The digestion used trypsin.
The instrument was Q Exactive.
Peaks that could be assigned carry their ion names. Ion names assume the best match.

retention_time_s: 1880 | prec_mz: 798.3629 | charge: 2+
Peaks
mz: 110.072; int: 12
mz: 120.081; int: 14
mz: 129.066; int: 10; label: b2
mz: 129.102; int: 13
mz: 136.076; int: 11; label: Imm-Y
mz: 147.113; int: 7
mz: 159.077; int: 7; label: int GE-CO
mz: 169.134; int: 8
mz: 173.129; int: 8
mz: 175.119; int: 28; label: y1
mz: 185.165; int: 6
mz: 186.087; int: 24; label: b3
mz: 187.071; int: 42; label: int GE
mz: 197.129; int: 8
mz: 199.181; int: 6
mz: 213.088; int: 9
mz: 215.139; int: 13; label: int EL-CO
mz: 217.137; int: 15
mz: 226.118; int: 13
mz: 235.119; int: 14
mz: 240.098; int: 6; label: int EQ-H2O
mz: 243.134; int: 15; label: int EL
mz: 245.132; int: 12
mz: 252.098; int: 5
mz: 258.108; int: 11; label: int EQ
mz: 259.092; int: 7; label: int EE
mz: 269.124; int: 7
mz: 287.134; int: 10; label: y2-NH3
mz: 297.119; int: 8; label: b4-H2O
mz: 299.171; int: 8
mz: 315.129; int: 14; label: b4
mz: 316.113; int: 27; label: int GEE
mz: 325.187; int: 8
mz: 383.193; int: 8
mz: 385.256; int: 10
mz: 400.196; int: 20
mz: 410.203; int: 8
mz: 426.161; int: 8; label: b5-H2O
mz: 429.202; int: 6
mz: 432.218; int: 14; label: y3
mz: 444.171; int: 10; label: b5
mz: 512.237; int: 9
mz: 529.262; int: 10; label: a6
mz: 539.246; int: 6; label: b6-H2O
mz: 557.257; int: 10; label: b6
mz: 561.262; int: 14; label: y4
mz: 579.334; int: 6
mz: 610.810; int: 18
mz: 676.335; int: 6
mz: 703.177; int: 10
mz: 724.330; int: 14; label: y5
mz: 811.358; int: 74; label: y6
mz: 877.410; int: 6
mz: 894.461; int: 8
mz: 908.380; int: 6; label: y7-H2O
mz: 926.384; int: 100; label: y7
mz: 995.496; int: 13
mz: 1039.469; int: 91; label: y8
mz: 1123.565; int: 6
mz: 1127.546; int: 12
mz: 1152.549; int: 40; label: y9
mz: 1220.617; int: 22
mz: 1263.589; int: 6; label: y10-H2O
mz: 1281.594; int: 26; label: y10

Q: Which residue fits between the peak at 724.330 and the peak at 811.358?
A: The match is serine (S): gap 87.028, residue mass 87.032.

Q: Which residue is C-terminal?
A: Arginine, written R.

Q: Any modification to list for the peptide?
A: No, nothing to report.

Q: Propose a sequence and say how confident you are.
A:
* GAGEELLDSYEQER (prob. 99%)